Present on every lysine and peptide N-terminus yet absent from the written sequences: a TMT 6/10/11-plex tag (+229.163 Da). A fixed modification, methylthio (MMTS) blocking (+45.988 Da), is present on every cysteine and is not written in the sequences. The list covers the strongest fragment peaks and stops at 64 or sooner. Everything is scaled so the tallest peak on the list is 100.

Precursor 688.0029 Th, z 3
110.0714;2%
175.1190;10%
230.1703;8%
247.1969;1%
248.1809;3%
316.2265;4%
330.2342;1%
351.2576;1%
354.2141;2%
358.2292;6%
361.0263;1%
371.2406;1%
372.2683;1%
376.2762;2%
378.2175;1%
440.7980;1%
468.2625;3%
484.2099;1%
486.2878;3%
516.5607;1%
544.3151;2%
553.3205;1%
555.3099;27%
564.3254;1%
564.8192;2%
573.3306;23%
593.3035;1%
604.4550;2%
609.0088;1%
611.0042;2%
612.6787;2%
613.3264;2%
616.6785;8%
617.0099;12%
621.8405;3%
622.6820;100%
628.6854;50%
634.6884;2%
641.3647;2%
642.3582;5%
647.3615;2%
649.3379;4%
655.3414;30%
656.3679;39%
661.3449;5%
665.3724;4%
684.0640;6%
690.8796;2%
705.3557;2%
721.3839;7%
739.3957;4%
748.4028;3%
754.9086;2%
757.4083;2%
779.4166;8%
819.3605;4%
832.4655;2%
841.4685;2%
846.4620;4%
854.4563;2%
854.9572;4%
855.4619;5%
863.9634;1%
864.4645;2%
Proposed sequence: QQS[+79.9663]PS[+79.9663]PIRHSPSPVR
P(correct): 99%
Mods: phosphorylation on S3 and phosphorylation on S5; Molecular formula: C79[13C]4H139N26[15N]O30P2; Cleavages seen: 9 of 14; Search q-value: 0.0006; Protein match: Titin (Ttn, A2ASS6); Protein positions: 279-293; Order not shown by the fragments: P4-S5, P6-I7, S10-S12, P13-V14
Annotated peaks: y1 (175.1190), y3 (371.2406), y6 (642.3582), y7 (779.4166), y8^2 (468.2625), y10^2 (573.3306), y12^2 (705.3557), b1 (358.2292), b2 (486.2878), y3-NH3 (354.2141), y10-H2O^2 (564.3254), y10-NH3^2 (564.8192), y12-H3PO4^2 (656.3679), b3-H3PO4 (555.3099), b5-H3PO4 (819.3605), b8-H3PO4^2 (593.3035), a1 (330.2342), prec-H3PO4^3 (655.3414), Imm-H (110.0714), intact tag (230.1703)

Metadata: Biological source: Mus musculus. Sample details: strain: C57BL/6J; material: quadriceps muscle; extract: TiO2 phosphopeptide enrichment (acetyl-lysine flow-through); sex: male; mixed groups: young, aged, aged + Corylin, pooled reference. The sample was digested using trypsin. The peptides were measured on Orbitrap Fusion Lumos.